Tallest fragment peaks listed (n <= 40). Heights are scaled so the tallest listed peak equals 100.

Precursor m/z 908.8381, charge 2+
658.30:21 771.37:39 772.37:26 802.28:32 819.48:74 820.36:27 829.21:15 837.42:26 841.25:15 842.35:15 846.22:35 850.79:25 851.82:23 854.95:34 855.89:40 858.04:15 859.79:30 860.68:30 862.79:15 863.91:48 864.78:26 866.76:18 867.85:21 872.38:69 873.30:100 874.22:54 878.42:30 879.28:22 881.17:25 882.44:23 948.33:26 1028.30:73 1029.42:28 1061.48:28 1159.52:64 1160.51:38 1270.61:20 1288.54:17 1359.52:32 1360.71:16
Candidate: GAAEEAELEDS(+79.97)DDEEK 90%
Monoisotopic mass: 1815.6571 Da; Cleavages seen: 5 of 15; Neutral mass: 1815.662 Da
Fragment matches:
y(6)+: 802.28
y(9)+: 1159.52
y(10)+: 1288.54
y(11)+: 1359.52
b(7)+: 658.30
b(8)+: 771.37
y(7)-H3PO4+: 819.48
y(8)-H3PO4+: 948.33
y(9)-H3PO4+: 1061.48
b(9)-H2O+: 882.44
prec-H3PO4++: 859.79
y(7)-H3PO4+ isotope: 820.36
y(9)+ isotope: 1160.51
y(11)+ isotope: 1360.71

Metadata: The biological material was derived from Homo sapiens. Proteins were proteolysed with trypsin. Fragmentation by CID; spectra measured on LTQ Orbitrap Velos. MS2 resolution: low (0.5 m/z tolerance).